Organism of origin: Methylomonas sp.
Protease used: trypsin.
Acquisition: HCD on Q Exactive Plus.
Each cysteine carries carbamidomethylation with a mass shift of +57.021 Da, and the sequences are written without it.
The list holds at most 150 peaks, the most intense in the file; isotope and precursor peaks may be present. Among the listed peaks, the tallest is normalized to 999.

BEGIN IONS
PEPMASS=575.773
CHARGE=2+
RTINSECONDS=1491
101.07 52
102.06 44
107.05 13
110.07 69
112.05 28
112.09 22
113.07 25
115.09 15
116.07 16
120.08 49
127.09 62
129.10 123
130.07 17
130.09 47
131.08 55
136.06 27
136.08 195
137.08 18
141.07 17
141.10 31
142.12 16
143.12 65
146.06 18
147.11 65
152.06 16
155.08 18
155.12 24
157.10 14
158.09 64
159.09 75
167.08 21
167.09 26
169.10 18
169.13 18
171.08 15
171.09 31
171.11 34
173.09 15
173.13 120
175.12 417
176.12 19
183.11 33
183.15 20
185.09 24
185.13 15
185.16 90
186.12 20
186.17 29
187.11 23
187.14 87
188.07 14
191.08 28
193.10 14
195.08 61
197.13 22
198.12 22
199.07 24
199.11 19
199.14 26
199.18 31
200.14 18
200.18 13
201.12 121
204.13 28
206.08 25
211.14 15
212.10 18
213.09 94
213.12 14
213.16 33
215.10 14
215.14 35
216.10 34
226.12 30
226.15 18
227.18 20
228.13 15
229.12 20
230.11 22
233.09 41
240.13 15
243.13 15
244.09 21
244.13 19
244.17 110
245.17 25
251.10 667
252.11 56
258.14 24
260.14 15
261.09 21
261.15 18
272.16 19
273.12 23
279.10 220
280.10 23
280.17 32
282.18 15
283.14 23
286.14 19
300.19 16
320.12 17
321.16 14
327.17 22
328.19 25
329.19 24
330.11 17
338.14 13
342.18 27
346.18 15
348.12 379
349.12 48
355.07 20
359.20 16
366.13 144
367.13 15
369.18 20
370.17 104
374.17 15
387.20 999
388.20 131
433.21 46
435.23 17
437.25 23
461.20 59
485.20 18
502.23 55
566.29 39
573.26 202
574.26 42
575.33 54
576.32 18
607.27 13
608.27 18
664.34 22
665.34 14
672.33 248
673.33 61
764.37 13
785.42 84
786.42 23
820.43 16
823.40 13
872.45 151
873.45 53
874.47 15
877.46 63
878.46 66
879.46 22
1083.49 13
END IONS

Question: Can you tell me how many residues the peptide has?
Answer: 10 amino acid residues.

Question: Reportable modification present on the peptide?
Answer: The answer is no.

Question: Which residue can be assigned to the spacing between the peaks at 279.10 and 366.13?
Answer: Subtraction gives 87.03, which matches the residue mass of serine (S) (87.03).

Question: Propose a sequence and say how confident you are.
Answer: {"DYSLVADPDR": "99%"}

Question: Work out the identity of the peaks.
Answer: 175.12: y1; 387.20: y3; 502.23: y4; 573.26: y5; 672.33: y6; 785.42: y7; 872.45: y8; 279.10: b2; 366.13: b3; 158.09: y1-NH3; 273.12: y2-NH3; 370.17: y3-NH3; 485.20: y4-NH3; 261.09: b2-H2O; 348.12: b3-H2O; 461.20: b4-H2O; 251.10: a2; 338.14: a3; 143.12: internal VA-CO; 171.11: internal VA; 173.13: internal SL-CO; 183.11: internal SL-H2O; 185.09: internal DP-CO; 185.16: internal LV-CO; 201.12: internal SL; 213.09: internal DP; 213.16: internal LV; 282.18: internal SLV-H2O; 286.14: internal VAD; 300.19: internal SLV; 112.09: Imm-R-NH3; 136.08: Imm-Y; 137.08: Imm-Y isotope; 176.12: y1 isotope; 186.17: internal LV-CO isotope; 252.11: a2 isotope; 280.10: b2 isotope; 349.12: b3-H2O isotope; 367.13: b3 isotope; 388.20: y3 isotope; 574.26: y5 isotope; 673.33: y6 isotope; 786.42: y7 isotope; 873.45: y8 isotope

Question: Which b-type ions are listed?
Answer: b2 and b3.

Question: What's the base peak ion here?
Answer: At m/z 387.20 the ion is y3, which denotes the last 3 residues (PDR), charge 1+.

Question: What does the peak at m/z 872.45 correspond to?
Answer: The ion observed at m/z 872.45 is y8. It represents the last 8 residues (SLVADPDR), charge 1+.